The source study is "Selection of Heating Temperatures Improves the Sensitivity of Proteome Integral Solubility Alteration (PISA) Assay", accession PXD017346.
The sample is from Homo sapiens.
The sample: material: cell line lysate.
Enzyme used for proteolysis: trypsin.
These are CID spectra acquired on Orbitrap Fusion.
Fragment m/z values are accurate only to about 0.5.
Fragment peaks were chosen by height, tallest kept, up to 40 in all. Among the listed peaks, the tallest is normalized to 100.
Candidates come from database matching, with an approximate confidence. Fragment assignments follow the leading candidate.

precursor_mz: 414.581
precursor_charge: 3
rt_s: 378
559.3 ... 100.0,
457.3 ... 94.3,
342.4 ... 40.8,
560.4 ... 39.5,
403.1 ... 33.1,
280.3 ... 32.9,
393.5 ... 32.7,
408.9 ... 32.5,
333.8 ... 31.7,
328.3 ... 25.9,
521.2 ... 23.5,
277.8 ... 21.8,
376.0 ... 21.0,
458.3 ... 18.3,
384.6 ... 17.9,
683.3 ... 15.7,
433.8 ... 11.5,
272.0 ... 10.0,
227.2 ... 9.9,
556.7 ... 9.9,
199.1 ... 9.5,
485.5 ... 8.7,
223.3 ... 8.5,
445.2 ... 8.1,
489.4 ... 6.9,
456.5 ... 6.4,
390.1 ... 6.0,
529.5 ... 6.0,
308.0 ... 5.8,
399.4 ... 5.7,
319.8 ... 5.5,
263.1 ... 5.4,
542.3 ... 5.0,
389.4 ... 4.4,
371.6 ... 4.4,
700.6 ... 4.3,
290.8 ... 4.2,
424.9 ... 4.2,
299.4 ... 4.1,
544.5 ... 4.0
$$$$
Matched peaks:
223.3 → y2^2
277.8 → b3^2
280.3 → y3^2
342.4 → b4^2
390.1 → b5-H2O^2
393.5 → y5^2
399.4 → b5^2
408.9 → precursor-H2O^3
433.8 → b6^2
445.2 → y2
457.3 → b2
458.3 → b2 13C
542.3 → y3-NH3
559.3 → y3
560.4 → y3 13C
683.3 → b4
Ranking: {"(tmt)-INPENS(-h2o)K(tmt)": "fairly high"}
Modified residues: a TMT 6/10/11-plex tag on the N-terminus, dehydration on S6 and a TMT 6/10/11-plex tag on K7
Chemical formula: C49[13C]8H94N12[15N]2O16
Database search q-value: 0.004
From protein: Nuclear migration protein nudC (NUDC, Q9Y266)
Residues: 269-275
Species: Homo sapiens
Stretches of unproven order: I1-N2